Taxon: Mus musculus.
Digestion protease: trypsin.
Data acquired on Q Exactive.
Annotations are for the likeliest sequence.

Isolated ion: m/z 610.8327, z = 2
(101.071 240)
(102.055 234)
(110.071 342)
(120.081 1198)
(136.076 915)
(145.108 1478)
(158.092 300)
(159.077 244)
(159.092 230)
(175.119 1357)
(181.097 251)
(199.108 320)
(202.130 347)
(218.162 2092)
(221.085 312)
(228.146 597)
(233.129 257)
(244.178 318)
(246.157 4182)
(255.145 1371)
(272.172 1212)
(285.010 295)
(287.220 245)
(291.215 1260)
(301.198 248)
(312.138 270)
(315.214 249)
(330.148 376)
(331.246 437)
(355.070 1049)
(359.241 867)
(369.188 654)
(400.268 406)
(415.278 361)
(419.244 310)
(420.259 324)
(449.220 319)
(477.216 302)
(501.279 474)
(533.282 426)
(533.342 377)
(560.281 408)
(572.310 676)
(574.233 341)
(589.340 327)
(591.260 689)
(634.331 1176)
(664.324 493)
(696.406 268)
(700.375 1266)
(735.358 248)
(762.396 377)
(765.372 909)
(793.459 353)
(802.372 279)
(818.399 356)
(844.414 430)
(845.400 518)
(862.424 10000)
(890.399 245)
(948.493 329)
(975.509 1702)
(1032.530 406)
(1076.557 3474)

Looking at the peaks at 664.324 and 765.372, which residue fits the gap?
Taking the difference yields 101.048, in agreement with threonine (T), residue mass 101.048.

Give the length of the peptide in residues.
Length: 9 residues.

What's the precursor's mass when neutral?
Evaluating 2 × (m/z − 1.00728) gives 1219.651 Da.

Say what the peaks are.
175.119	y1
272.172	y2
533.282	y4
664.324	y5
765.372	y6
862.424	y7
975.509	y8
246.157	b1
359.241	b2
158.092	y1-NH3
255.145	y2-NH3
369.188	y3-NH3
844.414	y7-H2O
845.400	y7-NH3
218.162	a1
331.246	a2
181.097	internal PT-H2O
199.108	internal PT
312.138	internal PTM-H2O
330.148	internal PTM
477.216	internal PTMF
591.260	internal PTMFN
120.081	immonium F
145.108	whole tag

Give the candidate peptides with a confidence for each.
[+144.1021]-TIPTMFNPR
Reliability: very high

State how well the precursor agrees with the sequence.
Calculated m/z 610.8325 implies an error of +0.3 ppm.

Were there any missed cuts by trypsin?
It has none.

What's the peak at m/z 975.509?
mz=975.509; ion=y8; description=the last 8 residues (IPTMFNPR), charge 1+